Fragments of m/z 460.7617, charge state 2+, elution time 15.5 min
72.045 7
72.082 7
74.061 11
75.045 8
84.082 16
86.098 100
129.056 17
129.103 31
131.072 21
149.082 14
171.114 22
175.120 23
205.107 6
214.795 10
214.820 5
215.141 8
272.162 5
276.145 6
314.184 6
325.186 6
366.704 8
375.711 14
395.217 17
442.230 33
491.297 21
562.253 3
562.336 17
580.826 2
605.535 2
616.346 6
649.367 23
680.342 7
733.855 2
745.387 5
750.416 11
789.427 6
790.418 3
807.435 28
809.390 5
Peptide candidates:
1) IGTSASTKR (near certain)
Chemical formula: C37H69N13O14 | Calculated mass: 919.5087 Da | Mass error: +0.2 ppm | Matched intensity: 61% | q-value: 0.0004 | Species: Plasmodium falciparum | Observed mass: 919.509 Da
What each peak is: imm T (74.061) | imm K-NH3 (84.082) | imm L/I (86.098) | b(2) (171.114) | y(1) (175.120) | b(3) (272.162) | y(6)(2+) (325.186) | y(7)-H2O(2+) (366.704) | y(7)(2+) (375.711) | y(8)-H2O(2+) (395.217) | y(4) (491.297) | y(5) (562.336) | y(6) (649.367) | y(7) (750.416) | y(8)-H2O (789.427) | y(8)-NH3 (790.418) | y(8) (807.435)

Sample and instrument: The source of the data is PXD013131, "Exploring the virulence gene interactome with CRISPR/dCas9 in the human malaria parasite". The sample comes from Plasmodium falciparum 3D7. Experimental condition: strain: 3D7. Peptides were produced with trypsin as the protease. Instrument: Q Exactive HF-X, HCD.